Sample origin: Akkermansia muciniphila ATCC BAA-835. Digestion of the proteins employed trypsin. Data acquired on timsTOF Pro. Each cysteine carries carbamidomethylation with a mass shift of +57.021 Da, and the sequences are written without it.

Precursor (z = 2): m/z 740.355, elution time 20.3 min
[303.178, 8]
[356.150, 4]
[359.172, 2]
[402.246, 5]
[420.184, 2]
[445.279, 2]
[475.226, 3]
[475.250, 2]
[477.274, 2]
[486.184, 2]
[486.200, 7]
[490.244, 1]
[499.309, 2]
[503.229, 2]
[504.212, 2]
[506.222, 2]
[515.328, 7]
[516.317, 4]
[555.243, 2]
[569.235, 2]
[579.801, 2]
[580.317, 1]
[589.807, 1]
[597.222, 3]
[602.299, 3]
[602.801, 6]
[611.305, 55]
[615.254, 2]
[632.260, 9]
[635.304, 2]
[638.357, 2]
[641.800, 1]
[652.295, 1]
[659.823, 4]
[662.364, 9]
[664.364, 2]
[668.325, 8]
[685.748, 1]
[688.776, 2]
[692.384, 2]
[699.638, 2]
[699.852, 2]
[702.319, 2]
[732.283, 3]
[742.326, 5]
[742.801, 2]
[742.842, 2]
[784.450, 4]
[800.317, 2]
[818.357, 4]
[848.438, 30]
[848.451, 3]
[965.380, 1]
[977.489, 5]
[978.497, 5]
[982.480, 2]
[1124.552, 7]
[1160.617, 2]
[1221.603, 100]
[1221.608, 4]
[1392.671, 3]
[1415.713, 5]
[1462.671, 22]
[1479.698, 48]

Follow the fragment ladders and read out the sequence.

The precursor appears at m/z 740.355 with charge 2+; its neutral mass is 1478.695 Da.

y series, C-terminal residue first, counted from water plus a proton (19.018):
y2 303.178: +284.160 = a gap that fits Q + R (order open)
y3 402.246: +99.068 = V
y4 515.328: +113.082 = L/I
y5 662.364: +147.036 = M(+15.99)
y6 848.438: +186.074 = W
y7 977.489: +129.051 = E
y8 1124.552: +147.063 = F
y9 1221.608: +97.056 = P
y11 1392.671: +171.063 = a gap that fits G + N (order open)
From the final y ion to the whole peptide (MH+): 87.03 = S

The b-ion series, read from the N-terminus, with a start of 1.007 (one proton):
b(n) 356.150: +355.143 = unidentified residues
b(n) 503.229: +147.079 = F
b(n) 632.260: +129.031 = E
b(n) 818.357: +186.097 = W
b(n) 965.380: +147.023 = M(+15.99)

Combined: S(171.063 Da)PFEWM[Oxidation]LV(284.160 Da). These steps give only the mass of each gap. I and L are not distinguished.

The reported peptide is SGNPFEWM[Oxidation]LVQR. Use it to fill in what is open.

- GN: calculated 171.064, observed 171.063
- QR: calculated 284.160, observed 284.160
Total: 1478.698 Da calculated, 1478.695 Da from the precursor.

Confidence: secure, 99%
Fragment assignments:
ion	m/z
y2	303.18
b4	356.15
internal-NPF	359.17
y3	402.25
a5	475.23
b5-NH3	486.20
b5	503.23
y4	515.33
y9-H2O++	602.30
y9-NH3++	602.80
y9++	611.31
b6	632.26
y10-NH3++	659.82
y5	662.36
y10++	668.33
y6-CH4SO	784.45
b7	818.36
y6	848.44
b8	965.38
y7	977.49
y7 iso1	978.50
y8	1124.55
y9	1221.61
y11	1392.67
precursor	1479.70